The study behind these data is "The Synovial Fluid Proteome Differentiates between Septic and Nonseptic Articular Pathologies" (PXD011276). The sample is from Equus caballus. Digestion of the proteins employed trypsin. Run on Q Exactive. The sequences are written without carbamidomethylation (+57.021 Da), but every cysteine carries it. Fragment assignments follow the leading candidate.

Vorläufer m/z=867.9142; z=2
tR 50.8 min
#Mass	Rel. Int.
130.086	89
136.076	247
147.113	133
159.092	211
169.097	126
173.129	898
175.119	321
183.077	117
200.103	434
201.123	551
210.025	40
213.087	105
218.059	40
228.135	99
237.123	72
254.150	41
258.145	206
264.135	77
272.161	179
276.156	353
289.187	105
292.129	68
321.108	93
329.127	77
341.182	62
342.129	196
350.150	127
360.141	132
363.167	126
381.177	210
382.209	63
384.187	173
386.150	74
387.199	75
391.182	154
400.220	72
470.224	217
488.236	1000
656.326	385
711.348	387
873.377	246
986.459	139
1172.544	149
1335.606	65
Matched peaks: y1-NH3 130.086, Imm-Y 136.076, y1 147.113, Imm-W 159.092, int PA 169.097, a2 173.129, int AQ 200.103, b2 201.123, int PD 213.087, int GC 218.059, b3-H2O 254.150, y2-H2O 258.145, int QY-CO 264.135, b3 272.161, y2 276.156, int QY 292.129, int CPA 329.127, int PDE 342.129, int YW 350.150, int AQY 363.167, int PAPD 381.177, b4-H2O 382.209, int GCPA 386.150, y3 391.182, b4 400.220, y4-H2O 470.224, y4 488.236, y6 656.326, y8 873.377, y9 986.459, y10 1172.544, y11 1335.606
Matches:
  SIAQYWLGCPAPDEK | 0.99
PTMs: only the fixed ones | Formula: C78H115N19O24S | Calculated monoisotopic mass: 1733.8083 Da | Mass error: +3.2 ppm | Backbone bonds with an ion: 11 of 14 | Organism: Equus caballus | Neutral mass: 1733.814 Da